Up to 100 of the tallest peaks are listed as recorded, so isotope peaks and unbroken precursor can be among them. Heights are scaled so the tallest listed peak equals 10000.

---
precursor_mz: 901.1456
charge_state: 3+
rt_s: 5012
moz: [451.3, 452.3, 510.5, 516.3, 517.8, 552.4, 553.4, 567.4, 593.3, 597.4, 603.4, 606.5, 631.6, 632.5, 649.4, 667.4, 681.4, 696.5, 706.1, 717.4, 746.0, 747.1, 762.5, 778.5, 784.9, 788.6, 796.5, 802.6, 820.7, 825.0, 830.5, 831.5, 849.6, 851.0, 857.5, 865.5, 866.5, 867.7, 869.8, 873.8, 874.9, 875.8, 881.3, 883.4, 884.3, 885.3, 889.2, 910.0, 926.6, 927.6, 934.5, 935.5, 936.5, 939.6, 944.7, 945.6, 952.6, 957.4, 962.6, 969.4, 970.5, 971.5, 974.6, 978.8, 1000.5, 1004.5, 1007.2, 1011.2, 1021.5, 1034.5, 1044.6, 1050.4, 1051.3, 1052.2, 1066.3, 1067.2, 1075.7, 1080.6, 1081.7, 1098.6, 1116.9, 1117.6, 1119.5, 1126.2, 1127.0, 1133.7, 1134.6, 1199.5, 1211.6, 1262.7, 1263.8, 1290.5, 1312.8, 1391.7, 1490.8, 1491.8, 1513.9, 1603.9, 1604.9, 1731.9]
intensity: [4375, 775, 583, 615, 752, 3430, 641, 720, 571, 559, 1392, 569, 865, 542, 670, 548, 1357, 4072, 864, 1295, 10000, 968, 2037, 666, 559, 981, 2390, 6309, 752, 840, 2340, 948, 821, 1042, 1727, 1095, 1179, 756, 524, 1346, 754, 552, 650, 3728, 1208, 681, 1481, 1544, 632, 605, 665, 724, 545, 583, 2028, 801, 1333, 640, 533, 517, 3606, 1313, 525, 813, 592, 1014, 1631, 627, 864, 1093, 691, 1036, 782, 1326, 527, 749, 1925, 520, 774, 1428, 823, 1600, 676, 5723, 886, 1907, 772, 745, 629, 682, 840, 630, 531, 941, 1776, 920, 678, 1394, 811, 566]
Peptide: (+304.21)-NALNIGM(+15.99)VEEVLQSSDETK(+304.21)
Confidence: 99%
Elemental formula: C102[13C]14H195N25[15N]4O41S
Calculated mass: 2700.4137 Da
Bonds covered: 15 of 18
Observed mass: 2700.415 Da
Assignments: 451.3: y1, 552.4: y2, 681.4: y3, 796.5: y4, 883.4: y5, 970.5: y6, 1098.6: y7, 1211.6: y8, 606.5: y8++, 784.9: y11++, 1050.4: y16++, 603.4: b3, 717.4: b4, 830.5: b5, 1034.5: b7, 1133.7: b8, 1262.7: b9, 1391.7: b10, 696.5: b10++, 1490.8: b11, 746.0: b11++, 1603.9: b12, 802.6: b12++, 1731.9: b13, 910.0: b14++, 1011.2: b16++, 1075.7: b17++, 1126.2: b18++, 778.5: y4-H2O, 865.5: y5-H2O, 952.6: y6-H2O, 1080.6: y7-H2O, 1081.7: y7-NH3, 857.5: b13-H2O++, 944.7: b15-H2O++, 866.5: b13++ or y5-NH3, 452.3: y1 isotope, 553.4: y2 isotope, 831.5: b5 isotope, 884.3: y5 isotope, 971.5: y6 isotope, 1134.6: b8 isotope, 1491.8: b11 isotope, 1604.9: b12 isotope

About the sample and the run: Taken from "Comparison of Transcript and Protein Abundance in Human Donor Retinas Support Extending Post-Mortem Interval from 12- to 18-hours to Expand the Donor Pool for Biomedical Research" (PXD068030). The sample analysed here came from Homo sapiens. Sample conditions: material: retina (macular punch inferior to fovea); mixed in multiplex: post-mortem interval 12 h and 18 h, 7 donors; fraction: high pH fraction 23% acetonitrile. The proteins had been digested by trypsin. Peptides were fragmented with CID and the spectra were recorded on Orbitrap Eclipse. Low-resolution MS/MS; allow 0.5 m/z on fragment masses.